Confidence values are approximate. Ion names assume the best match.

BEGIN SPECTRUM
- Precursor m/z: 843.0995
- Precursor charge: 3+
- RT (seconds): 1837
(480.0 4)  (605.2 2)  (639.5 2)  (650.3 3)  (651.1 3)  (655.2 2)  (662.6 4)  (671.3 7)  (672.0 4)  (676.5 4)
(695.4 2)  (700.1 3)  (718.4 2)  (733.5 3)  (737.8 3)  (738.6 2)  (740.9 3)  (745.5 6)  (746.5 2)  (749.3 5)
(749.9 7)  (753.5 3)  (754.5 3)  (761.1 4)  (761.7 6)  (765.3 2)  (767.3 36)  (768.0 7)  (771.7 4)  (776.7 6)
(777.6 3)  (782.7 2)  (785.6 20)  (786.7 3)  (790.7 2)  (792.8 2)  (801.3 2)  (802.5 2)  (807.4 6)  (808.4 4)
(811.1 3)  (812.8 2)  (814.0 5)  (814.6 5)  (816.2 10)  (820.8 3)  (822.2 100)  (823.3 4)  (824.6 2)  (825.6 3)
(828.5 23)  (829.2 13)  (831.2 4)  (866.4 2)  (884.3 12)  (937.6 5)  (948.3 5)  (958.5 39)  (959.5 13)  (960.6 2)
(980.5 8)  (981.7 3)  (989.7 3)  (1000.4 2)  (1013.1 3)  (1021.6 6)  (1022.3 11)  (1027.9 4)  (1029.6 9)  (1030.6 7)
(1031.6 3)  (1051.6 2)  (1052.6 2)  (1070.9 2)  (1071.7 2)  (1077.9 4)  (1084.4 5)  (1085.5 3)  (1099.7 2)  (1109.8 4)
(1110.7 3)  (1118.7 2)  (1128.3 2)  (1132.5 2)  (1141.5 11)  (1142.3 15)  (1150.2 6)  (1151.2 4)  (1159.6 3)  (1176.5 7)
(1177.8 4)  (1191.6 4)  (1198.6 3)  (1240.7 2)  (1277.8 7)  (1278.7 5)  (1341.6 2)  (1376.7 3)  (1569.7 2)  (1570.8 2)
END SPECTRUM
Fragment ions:
958.5	y9
1029.6	y10
1176.5	y11
1277.8	y12
1376.7	y13
884.3	y17^2
1021.6	y19^2
1099.7	y21^2
1150.2	y22^2
767.3	y22^3
1569.7	b15
785.6	b15^2
959.5	y9+i
1030.6	y10+i
1278.7	y12+i
1570.8	b15+i
First choice: VETGVM[Oxidation]KPGDVVTFAPANVTTEVK + a sodium ion in place of a proton (+21.982 Da) (site open)
Probability correct: 90%
Other candidates: nothing close
Observed mass: 2526.277 Da

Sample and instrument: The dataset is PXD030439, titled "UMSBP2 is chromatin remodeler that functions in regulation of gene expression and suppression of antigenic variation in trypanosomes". The specimen is from Trypanosoma brucei. Recorded for this sample: material: cell lysate; treatment: affinity pull-down with TbUMSBP2 bait; extract: high-salt eluate, SDS-PAGE gel band, tryptic digest. The digesting enzyme was trypsin. Acquired on LTQ Orbitrap with CID. The fragment scans are low resolution (about ±0.5 m/z).